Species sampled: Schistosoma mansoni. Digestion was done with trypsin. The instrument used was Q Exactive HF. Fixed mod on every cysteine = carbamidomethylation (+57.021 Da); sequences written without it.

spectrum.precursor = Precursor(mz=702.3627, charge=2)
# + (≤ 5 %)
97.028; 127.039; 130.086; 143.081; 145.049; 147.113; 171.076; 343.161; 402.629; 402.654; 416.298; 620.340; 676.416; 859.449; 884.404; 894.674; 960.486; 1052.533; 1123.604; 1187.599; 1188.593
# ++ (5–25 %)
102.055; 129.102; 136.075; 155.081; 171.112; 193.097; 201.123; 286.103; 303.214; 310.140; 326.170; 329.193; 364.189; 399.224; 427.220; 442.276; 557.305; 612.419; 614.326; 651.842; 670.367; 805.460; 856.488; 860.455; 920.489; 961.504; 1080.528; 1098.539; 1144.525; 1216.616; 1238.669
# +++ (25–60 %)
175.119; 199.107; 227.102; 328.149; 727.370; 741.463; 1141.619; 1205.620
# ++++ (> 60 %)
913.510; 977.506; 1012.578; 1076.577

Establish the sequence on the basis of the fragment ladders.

The precursor's neutral mass is 1402.711 Da, given m/z 702.3627 and charge 2+.

Starting from water plus a proton (19.018), the y series reads from the C-terminus:
y1 175.119: +156.101 = R
y2 303.214: +128.095 = K
y3 416.298: +113.084 = L/I
y5 676.416: +260.118 = perhaps L/I + M(+15.99), or P + Y (order unknown)
y6 805.460: +129.044 = E
y7 920.489: +115.029 = D
y8 977.506: +57.017 = G
y9 1076.577: +99.071 = V
y10 1205.620: +129.043 = E
Interval from the last y ion to the full peptide (MH+): 198.10 = perhaps P + T (order unknown)

The b ladder begins at 1.007 (a proton) and is read from the N-terminus:
b2 199.107: +198.100 = perhaps P + T (order unknown)
b3 328.149: +129.042 = E
b4 427.220: +99.071 = V

Together the steps give (198.100 Da)EVGDE(260.118 Da)LKR, with each open stretch written as its mass. L is written for L/I.

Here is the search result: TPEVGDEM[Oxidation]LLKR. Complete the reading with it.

198.100 Da is TP, whose residues add up to 198.100.
260.118 Da is M[Oxidation]L, whose residues add up to 260.119.
Its calculated mass is 1402.713 Da, and the precursor gives 1402.711.

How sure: 99%
Annotation:
m/z 102.055: immonium E
m/z 171.112: a2
m/z 175.119: y1
m/z 199.107: b2
m/z 303.214: y2
m/z 310.140: b3-H2O
m/z 326.170: int(PEV)
m/z 328.149: b3
m/z 399.224: a4
m/z 416.298: y3
m/z 427.220: b4
m/z 612.419: y5-CH4SO
m/z 651.842: y11^2
m/z 670.367: p-CH4SO^2
m/z 676.416: y5
m/z 741.463: y6-CH4SO
m/z 805.460: y6
m/z 856.488: y7-CH4SO
m/z 913.510: y8-CH4SO
m/z 920.489: y7
m/z 960.486: y8-NH3
m/z 977.506: y8
m/z 1012.578: y9-CH4SO
m/z 1076.577: y9
m/z 1141.619: y10-CH4SO
m/z 1187.599: y10-H2O
m/z 1188.593: y10-NH3
m/z 1205.620: y10
m/z 1238.669: y11-CH4SO